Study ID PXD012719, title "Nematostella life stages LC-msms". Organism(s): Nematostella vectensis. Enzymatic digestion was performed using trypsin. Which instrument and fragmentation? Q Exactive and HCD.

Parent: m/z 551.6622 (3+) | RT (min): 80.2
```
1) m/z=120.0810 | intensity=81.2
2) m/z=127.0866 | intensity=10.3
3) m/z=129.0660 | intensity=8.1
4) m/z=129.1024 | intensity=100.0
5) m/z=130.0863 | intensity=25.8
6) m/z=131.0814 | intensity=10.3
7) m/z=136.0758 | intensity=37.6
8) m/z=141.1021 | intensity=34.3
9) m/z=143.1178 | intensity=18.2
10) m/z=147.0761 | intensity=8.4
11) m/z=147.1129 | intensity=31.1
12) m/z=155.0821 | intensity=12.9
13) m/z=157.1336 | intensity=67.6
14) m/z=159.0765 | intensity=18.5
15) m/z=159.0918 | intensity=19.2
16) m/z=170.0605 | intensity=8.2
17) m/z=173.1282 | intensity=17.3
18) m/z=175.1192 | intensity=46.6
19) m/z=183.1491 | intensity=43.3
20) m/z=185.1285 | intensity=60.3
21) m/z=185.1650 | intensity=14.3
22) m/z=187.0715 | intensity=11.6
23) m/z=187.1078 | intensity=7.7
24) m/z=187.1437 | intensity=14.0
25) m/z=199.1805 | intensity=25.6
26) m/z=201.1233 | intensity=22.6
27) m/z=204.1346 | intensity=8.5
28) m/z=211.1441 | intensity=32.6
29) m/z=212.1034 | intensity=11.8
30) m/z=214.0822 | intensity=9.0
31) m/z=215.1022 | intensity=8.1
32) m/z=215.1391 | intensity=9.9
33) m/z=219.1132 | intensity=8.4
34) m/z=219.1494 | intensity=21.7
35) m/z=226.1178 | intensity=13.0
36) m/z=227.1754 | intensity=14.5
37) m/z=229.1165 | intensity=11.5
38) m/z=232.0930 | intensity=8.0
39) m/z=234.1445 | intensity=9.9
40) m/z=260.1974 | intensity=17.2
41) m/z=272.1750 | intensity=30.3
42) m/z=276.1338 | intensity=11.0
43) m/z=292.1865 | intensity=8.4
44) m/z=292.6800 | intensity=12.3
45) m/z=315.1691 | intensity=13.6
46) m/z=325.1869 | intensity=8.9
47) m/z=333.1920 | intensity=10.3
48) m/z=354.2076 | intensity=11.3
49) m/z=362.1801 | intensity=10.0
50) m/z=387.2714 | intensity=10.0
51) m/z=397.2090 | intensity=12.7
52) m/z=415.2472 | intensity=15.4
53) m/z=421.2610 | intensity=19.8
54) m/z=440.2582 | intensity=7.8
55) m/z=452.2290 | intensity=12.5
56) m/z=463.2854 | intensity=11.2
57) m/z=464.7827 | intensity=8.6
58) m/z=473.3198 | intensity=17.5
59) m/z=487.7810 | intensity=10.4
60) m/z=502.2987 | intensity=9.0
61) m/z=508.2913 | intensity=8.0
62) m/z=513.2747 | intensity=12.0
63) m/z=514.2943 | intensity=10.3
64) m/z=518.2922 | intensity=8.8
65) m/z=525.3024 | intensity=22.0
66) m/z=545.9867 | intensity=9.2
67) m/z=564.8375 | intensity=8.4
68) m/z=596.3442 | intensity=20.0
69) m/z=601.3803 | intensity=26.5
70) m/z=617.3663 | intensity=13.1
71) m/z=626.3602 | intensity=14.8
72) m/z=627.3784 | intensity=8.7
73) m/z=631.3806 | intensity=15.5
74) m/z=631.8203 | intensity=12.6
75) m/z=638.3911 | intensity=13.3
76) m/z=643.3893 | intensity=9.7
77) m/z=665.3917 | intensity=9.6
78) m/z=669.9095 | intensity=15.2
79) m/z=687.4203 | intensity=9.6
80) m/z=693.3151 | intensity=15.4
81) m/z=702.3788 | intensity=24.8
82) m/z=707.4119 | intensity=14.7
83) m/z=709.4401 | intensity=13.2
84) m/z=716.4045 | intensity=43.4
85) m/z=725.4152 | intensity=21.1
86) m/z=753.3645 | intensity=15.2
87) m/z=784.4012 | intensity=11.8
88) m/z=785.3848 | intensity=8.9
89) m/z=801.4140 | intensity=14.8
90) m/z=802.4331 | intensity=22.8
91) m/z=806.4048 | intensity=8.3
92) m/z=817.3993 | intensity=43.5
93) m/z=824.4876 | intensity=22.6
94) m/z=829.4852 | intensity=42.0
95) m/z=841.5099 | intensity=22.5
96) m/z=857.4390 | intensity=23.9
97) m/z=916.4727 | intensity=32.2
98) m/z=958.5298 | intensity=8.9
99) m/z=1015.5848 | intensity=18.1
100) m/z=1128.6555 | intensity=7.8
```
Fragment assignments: y1 (175.12), y4 (473.32), y5 (601.38), y6 (716.40), y7 (829.49), y7(2+) (415.25), y8(2+) (464.78), y9 (1015.58), y9(2+) (508.29), y10 (1128.66), y10(2+) (564.84), y12(2+) (669.91), b3 (315.17), b5 (525.30), b6 (638.39), b7 (725.42), b8 (824.49), y5-NH3(2+) (292.68), b7-H2O (707.41), b7-H2O(2+) (354.21), b10-NH3(2+) (518.29), precursor-NH3(3+) (545.99), internal GEPL (397.21)
Call: KGEPLISVIDQGLKR
Match probability: 99%
Other possibilities: none
Modifications: none
Molecular formula: C73H129N21O22
Precursor error: +1.6 ppm
Bonds covered: 9 of 14
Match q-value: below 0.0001
From protein: Small ribosomal subunit protein mS29 (NEMVEDRAFT_v1g243825, A7S9T5)
Protein positions: 280-294
Precursor neutral mass: 1651.965 Da